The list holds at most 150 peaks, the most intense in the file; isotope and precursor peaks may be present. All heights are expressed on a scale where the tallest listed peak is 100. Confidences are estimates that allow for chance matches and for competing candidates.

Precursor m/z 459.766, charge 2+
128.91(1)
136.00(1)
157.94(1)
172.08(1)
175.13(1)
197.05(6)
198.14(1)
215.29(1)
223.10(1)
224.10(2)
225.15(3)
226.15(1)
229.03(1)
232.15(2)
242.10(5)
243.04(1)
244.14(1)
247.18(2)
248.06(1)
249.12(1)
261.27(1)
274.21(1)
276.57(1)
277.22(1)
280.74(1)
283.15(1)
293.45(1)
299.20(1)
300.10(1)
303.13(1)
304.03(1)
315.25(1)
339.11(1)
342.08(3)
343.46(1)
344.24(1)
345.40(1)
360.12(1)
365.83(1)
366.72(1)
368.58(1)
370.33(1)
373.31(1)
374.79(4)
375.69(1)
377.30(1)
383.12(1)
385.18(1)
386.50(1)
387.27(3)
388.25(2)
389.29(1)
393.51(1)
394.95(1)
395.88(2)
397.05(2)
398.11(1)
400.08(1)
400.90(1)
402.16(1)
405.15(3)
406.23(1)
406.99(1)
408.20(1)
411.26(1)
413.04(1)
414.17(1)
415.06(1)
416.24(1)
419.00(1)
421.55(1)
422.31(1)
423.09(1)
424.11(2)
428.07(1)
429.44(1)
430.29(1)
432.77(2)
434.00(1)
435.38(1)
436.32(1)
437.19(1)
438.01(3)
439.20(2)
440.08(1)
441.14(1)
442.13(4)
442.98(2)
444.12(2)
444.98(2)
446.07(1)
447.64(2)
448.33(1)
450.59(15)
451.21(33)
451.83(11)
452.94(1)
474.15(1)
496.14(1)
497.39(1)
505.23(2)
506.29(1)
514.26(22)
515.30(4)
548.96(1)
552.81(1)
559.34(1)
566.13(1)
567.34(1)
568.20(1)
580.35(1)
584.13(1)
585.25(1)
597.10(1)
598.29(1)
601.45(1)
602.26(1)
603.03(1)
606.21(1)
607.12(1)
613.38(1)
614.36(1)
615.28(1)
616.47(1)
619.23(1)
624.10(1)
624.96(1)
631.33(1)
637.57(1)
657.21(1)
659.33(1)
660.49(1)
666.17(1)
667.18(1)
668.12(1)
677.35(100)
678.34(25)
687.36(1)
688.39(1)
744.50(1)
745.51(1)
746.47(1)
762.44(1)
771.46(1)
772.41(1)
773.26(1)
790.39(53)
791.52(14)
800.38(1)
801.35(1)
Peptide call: KIYGPGAGR
Estimated probability: 99%
Also possible: n/a
PTMs: none | Elemental formula: C41H67N13O11 | Theoretical neutral mass: 917.5083 Da | Backbone bonds with an ion: 3 of 8 | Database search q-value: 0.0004 | Measured neutral mass: 917.517 Da | Order not shown by the fragments: G4-R9
Annotation:
y6	514.26
y7	677.35
y8	790.39
b2	242.10
b3	405.15
y4-H2O	342.08
b2-H2O	224.10
b2-NH3	225.15
b3-H2O	387.27
p-H2O(2+)	451.21
b3 isotope	406.23
y6 isotope	515.30
y7 isotope	678.34
y8 isotope	791.52

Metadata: The digest was prepared with trypsin. Instrument = LTQ Orbitrap. Low-resolution MS/MS; allow 0.5 m/z on fragment masses.